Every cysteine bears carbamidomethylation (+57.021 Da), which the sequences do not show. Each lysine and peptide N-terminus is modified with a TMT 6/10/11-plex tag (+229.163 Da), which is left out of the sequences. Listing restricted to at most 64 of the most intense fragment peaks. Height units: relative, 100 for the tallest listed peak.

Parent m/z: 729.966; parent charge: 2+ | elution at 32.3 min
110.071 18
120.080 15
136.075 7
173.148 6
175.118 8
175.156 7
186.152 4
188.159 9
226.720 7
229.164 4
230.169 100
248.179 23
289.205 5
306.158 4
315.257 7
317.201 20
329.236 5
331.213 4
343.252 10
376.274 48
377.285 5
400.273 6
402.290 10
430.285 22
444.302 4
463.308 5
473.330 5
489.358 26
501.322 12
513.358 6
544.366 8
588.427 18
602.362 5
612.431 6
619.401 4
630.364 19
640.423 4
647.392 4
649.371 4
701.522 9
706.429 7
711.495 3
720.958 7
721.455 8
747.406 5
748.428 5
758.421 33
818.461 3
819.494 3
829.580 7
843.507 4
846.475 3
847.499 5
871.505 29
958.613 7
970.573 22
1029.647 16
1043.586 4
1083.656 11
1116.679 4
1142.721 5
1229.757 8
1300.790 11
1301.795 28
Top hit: SIAEQLVLK [very strong]
PTMs: only the fixed ones | Monoisotopic mass: 1457.9223 Da | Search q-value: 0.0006 | Residues whose order the peaks leave open: none
Explained peaks: 230.17 -> cleaved tag; 289.21 -> a1; 317.20 -> b1; 376.27 -> y1; 402.29 -> a2; 430.29 -> b2; 473.33 -> a3; 489.36 -> y2; 501.32 -> b3; 588.43 -> y3; 602.36 -> a4; 630.36 -> b4; 720.96 -> precursor-H2O²⁺; 721.46 -> precursor-NH3²⁺; 758.42 -> b5; 843.51 -> a6; 871.51 -> b6; 958.61 -> y6; 970.57 -> b7; 1029.65 -> y7; 1083.66 -> b8; 1142.72 -> y8

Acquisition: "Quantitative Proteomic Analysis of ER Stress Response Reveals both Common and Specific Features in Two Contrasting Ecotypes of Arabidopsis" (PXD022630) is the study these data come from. The sample material stems from Arabidopsis thaliana. Sample details: material: whole seedlings. Digestion enzyme: trypsin. Acquisition: HCD on Q Exactive.